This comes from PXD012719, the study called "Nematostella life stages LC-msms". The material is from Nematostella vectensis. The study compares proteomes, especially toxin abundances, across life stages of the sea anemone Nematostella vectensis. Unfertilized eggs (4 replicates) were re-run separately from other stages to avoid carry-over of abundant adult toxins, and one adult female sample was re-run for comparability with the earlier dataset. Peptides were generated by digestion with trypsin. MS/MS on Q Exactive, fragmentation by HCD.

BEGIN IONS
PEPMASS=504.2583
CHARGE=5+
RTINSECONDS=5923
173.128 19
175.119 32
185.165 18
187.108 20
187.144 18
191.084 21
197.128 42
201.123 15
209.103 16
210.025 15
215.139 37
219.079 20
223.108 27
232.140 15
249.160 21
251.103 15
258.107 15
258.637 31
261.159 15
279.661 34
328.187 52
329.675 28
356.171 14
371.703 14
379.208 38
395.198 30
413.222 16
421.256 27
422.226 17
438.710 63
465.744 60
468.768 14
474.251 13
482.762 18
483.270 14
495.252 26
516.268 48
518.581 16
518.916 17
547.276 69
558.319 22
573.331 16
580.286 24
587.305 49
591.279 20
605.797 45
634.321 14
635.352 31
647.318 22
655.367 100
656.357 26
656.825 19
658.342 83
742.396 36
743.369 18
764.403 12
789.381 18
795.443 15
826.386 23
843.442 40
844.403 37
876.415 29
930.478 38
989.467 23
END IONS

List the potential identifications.
HKEQLQSLMDTLYSTSPHFVR (confident)

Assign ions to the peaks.
m/z 175.119: y1
m/z 279.661: y4(2+)
m/z 328.187: y5(2+)
m/z 371.703: y6(2+)
m/z 395.198: b3
m/z 413.222: y7-18(2+)
m/z 421.256: y3
m/z 422.226: y7(2+)
m/z 465.744: y8(2+)
m/z 474.251: b8-17(2+)
m/z 482.762: b8(2+)
m/z 518.581: y13(3+)
m/z 518.916: y13(3+)+i
m/z 547.276: y9(2+)
m/z 558.319: y4
m/z 605.797: b10(2+)
m/z 647.318: b11-18(2+)
m/z 655.367: y5
m/z 742.396: y6
m/z 764.403: b6
m/z 843.442: y7
m/z 930.478: y8

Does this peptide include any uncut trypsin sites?
Missed cleavage count: 1; located after K2.

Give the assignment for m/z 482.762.
Peak at m/z 482.762, assigned b8(2+): the first 8 residues (HKEQLQSL), charge 2+.

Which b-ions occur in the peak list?
b3, b6, b8 and b10.